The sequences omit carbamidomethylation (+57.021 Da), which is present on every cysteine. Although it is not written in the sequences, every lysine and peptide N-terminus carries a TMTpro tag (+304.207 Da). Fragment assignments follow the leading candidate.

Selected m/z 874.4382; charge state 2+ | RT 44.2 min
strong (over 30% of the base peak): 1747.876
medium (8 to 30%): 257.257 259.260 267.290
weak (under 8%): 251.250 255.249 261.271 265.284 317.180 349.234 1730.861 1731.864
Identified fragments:
precursor	1747.876
Match: QQQQQSGGWGSPR
P(correct): 60%
Alternatives: none
Precursor neutral mass: 1746.862 Da

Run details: Sample organism: Cricetulus griseus. Sample conditions: run type: fraction series; strain: CHO-K1 GS; material: cells; extract: tryptic peptides, high pH reversed-phase fraction; fraction: fraction 3. Enzyme used for proteolysis: trypsin. The measurements were made on timsTOF Pro.